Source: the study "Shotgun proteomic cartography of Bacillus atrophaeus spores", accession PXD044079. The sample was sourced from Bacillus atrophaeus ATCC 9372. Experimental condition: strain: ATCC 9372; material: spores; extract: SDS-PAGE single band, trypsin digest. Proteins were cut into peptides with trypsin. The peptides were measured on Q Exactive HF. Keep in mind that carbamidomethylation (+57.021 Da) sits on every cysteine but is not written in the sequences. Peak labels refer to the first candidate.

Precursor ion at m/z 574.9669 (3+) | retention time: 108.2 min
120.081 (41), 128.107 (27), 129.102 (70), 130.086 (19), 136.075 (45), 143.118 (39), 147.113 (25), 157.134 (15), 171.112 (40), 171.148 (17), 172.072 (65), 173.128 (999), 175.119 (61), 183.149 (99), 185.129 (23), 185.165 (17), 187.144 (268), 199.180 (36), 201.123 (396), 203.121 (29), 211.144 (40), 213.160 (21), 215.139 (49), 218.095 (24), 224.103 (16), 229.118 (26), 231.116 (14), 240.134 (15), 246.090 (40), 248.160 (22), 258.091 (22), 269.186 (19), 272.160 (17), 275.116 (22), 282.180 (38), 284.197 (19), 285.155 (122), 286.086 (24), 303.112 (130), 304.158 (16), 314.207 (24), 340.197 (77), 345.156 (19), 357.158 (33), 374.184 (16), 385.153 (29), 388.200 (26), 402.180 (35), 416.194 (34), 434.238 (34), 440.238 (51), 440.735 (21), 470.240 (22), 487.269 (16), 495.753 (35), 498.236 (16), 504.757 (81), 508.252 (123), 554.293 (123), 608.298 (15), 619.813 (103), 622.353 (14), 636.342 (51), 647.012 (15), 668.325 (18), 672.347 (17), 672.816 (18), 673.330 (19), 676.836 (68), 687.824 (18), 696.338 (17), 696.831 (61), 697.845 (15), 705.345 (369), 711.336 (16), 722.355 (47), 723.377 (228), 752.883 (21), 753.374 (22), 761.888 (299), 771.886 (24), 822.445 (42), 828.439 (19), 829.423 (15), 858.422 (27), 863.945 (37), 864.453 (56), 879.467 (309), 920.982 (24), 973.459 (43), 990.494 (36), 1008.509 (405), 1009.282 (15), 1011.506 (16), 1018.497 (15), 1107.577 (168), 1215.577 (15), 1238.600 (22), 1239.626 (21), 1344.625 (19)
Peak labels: y1 175.119, y2 304.158, y4 508.252, y5 636.342, y6 723.377, y7 822.445, y8 879.467, y8++ 440.238, y9 1008.509, y9++ 504.757, y10 1107.577, y10++ 554.293, y11++ 619.813, y12++ 676.836, y13++ 705.345, y14++ 761.888, b2 201.123, b3 314.207, y9-H2O 990.494, y9-H2O++ 495.753, y12-NH3++ 668.325, y13-H2O++ 696.338, y13-NH3++ 696.831, y14-H2O++ 752.883, y14-NH3++ 753.374, a2 173.128, int. LG-CO 143.118, int. LG 171.112, int. GN 172.072, int. MV-CO 203.121, int. NM-CO 218.095, int. VE 229.118, int. MV 231.116, int. NM 246.090, int. LLG 284.197, int. LGN 285.155, int. GNM 303.112, int. NMV 345.156, int. GNMV 402.180, int. LGNM 416.194, imm. F 120.081
Rank 1: SLLGNMVEGVSKGFER
Confidence: 0.99
PTMs: none; Theoretical neutral mass: 1721.8771 Da; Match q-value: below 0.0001; Source protein: Large ribosomal subunit protein uL6 (rplF, A0ABM5M3Q7); Location: 71-86; Precursor neutral mass: 1721.879 Da; Order not fixed by the main ion series: S1-L2, G13-F14